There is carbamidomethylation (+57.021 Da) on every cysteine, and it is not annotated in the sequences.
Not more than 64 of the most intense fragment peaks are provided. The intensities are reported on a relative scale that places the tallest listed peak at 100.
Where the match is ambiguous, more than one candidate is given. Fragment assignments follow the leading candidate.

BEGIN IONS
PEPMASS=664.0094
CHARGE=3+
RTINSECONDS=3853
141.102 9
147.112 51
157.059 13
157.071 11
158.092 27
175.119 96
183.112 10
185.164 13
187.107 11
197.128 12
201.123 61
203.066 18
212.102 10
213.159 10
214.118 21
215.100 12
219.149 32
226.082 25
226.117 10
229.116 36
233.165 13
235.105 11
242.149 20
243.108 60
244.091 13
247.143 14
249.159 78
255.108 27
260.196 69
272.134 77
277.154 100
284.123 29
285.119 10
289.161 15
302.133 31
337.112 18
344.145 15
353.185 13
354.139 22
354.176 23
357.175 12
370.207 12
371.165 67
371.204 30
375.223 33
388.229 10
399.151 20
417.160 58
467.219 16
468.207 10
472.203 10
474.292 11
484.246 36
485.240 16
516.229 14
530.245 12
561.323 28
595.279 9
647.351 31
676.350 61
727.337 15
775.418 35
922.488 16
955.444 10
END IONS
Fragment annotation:
147.112 y1
226.082 b2-NH3
243.108 b2
260.196 y2
284.123 internal VN[Deamidated]S-H2O
302.133 internal VN[Deamidated]S
344.145 internal DLD
354.139 b3-NH3
357.175 internal LQD
370.207 internal QQL
371.165 b3
375.223 y3
417.160 internal N[Deamidated]SVD
467.219 b4-NH3
472.203 internal QDLD
474.292 y4
484.246 b4
561.323 y5
595.279 b5-NH3
676.350 y6
727.337 b6
775.418 y7
922.488 y8
955.444 b8
Plausible peptides:
1) NQQLQDLDLFVN[Deamidated]SVDLK 50%
2) NQQLQDLDIFVN[Deamidated]SVDIK 50%
Leucine and isoleucine cannot be told apart here.
Observed mass: 1989.006 Da

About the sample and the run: Digestion of the proteins employed trypsin. The spectra were recorded with HCD fragmentation.